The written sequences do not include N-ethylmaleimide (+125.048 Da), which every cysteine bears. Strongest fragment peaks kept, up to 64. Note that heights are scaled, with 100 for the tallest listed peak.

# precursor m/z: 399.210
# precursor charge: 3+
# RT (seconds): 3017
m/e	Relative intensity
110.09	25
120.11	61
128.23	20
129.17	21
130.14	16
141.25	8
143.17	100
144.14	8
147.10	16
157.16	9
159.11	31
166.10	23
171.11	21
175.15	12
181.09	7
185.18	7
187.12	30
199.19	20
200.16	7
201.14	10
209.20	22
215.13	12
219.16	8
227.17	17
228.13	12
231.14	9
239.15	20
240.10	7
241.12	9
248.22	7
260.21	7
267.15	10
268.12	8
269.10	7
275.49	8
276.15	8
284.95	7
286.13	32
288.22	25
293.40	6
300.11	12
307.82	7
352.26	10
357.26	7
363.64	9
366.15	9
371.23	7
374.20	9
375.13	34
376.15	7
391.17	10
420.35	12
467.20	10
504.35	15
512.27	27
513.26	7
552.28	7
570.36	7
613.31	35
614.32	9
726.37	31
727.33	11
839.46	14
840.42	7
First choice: AVDALLTHCK (prob. 0.99)
PTMs: only the fixed ones | Intensity explained: 40% | Source protein: Ribosomal L1 domain-containing protein 1 (RSL1D1, O76021) | Protein positions: 39-48 | Protein's organism: Homo sapiens | Measured neutral mass: 1194.608 Da | Order taken from the database: A1-V2
Peaks accounted for: {"143.17": "a2", "613.31": "y4", "375.13": "y2", "286.13": "b3", "726.37": "y5", "512.27": "y3", "110.09": "immonium H", "171.11": "b2", "147.10": "y1", "839.46": "y6", "420.35": "y6++", "727.33": "y5 isotope", "614.32": "y4 isotope", "363.64": "y5++", "376.15": "y2 isotope", "357.26": "b4", "840.42": "y6 isotope"}

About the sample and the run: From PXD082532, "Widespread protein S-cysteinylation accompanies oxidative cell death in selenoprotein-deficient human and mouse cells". The study covers Homo sapiens and Mus musculus. Protease: trypsin. Mass spectrometer: Orbitrap Fusion Lumos. Fragmentation method: HCD. Low-resolution MS/MS; allow 0.5 m/z on fragment masses.